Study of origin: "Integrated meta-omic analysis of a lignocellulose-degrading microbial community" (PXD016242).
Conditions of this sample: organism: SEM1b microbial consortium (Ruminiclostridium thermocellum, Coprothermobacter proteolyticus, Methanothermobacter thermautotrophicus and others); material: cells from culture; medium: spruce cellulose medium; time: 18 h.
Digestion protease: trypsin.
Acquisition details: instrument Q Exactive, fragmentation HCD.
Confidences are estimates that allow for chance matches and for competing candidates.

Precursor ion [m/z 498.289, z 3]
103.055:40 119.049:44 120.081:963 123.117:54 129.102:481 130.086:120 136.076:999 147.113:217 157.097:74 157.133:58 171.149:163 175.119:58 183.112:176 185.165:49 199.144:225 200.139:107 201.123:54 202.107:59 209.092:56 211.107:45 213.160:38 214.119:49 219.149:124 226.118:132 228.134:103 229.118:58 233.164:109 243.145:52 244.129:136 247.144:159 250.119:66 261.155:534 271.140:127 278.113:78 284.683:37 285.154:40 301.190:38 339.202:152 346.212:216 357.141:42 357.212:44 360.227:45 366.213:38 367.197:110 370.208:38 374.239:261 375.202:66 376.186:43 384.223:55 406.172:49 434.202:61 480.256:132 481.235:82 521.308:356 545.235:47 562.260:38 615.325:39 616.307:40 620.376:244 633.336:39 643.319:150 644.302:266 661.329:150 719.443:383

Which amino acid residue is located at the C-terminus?
It is lysine (K).

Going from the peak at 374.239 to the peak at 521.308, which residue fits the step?
gap=147.069; residue=phenylalanine (F); residue mass=147.068

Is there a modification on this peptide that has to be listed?
Negative.

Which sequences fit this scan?
QVGVNYIVVFLNK
Assignment confidence: very high

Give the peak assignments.
147.113  y1
261.155  y2
374.239  y3
521.308  y4
620.376  y5
719.443  y6
360.227  y6^2+
228.134  b2
285.154  b3
384.223  b4
661.329  b6
129.102  y1-H2O
130.086  y1-NH3
243.145  y2-H2O
244.129  y2-NH3
357.212  y3-NH3
211.107  b2-NH3
366.213  b4-H2O
367.197  b4-NH3
480.256  b5-H2O
481.235  b5-NH3
643.319  b6-H2O
644.302  b6-NH3
200.139  a2
633.336  a6
157.097  internal-VG
171.149  internal-VV-CO
185.165  internal-IV-CO
199.144  internal-VV
213.160  internal-IV
214.119  internal-VN
219.149  internal-VF-CO
247.144  internal-VF
250.119  internal-NY-CO
271.140  internal-GVN
278.113  internal-NY
346.212  internal-VVF
370.208  internal-VGVN
375.202  internal-FLN
434.202  internal-GVNY
120.081  Imm-F
136.076  Imm-Y

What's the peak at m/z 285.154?
The ion b3 gives the peak at m/z 285.154; it corresponds to the first 3 residues (QVG), charge 1+.

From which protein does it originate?
Elongation factor Tu (tuf, L7VVM9, Thermoclostridium stercorarium), residues 127 to 139.